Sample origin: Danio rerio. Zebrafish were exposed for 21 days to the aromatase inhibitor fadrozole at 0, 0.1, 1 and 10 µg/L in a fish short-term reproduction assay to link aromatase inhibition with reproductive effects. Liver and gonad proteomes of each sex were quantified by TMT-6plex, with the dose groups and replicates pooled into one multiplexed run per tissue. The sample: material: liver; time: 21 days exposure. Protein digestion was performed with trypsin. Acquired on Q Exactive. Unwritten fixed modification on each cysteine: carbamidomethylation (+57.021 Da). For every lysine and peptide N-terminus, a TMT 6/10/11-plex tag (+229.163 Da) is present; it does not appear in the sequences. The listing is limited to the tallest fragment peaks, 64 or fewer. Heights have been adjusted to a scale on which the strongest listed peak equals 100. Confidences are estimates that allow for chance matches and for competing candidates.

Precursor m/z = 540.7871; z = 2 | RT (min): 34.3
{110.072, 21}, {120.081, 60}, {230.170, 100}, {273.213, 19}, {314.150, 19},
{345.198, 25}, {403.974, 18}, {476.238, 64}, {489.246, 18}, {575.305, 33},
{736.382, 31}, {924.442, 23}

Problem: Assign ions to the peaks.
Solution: 736.382 = y6; 345.198 = b1 +D; 476.238 = b2 +M; 575.305 = b3 +V; 489.246 = y4-NH3; 120.081 = imm(F); 230.170 = cleaved tag

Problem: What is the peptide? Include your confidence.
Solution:
- DMVPSFR (90%)

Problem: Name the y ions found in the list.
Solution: y6.

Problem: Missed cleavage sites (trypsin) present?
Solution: There are none.

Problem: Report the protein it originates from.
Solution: Complement C4-B isoform X1 (c4, F1Q4X5), residues 521 to 527 (other genes whose proteins hold it: 1).